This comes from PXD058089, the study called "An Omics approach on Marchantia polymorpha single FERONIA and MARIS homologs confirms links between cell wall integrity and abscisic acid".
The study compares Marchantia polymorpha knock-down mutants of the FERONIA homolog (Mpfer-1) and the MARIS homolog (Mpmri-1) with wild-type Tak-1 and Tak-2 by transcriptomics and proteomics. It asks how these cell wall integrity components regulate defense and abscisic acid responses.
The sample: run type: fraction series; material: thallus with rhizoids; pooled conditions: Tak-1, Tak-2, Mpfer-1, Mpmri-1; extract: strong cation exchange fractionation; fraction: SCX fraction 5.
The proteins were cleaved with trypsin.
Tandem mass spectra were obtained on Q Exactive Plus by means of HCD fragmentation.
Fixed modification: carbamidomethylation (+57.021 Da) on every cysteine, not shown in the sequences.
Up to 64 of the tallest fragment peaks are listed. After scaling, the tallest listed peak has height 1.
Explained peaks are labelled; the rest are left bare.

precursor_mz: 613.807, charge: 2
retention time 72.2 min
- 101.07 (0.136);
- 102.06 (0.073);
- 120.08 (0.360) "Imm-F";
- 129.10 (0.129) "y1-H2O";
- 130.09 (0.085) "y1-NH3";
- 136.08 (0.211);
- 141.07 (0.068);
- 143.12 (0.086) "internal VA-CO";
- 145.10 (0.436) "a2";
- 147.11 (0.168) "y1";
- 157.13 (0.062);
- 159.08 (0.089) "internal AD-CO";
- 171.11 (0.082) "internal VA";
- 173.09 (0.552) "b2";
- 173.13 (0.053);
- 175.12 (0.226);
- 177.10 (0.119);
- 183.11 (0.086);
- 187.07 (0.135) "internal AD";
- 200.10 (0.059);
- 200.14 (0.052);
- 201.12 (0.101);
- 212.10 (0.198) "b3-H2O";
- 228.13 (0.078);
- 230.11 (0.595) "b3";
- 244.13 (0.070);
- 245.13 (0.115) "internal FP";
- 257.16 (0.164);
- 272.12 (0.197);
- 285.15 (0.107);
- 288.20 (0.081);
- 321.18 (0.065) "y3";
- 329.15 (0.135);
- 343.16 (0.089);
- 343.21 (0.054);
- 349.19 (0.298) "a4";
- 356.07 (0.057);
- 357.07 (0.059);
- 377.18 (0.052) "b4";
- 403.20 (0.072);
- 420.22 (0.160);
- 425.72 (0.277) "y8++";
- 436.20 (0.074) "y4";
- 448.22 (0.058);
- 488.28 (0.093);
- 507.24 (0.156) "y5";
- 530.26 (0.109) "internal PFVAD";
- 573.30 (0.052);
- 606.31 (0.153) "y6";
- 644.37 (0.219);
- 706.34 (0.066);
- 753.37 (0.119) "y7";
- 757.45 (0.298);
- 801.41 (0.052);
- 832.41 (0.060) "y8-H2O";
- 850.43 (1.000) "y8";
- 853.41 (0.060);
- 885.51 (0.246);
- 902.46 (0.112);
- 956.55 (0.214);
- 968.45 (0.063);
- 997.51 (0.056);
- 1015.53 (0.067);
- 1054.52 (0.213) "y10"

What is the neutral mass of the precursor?
The calculation (m/z − 1.00728) × 2 returns 1225.599 Da.

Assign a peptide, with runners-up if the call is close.
TAGFPFVADSSK
Estimated probability: 0.99
Also possible: none

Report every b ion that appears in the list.
b2, b3 and b4.

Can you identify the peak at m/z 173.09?
The ion at m/z 173.09 is b2, corresponding to the first 2 residues (TA), charge 1+.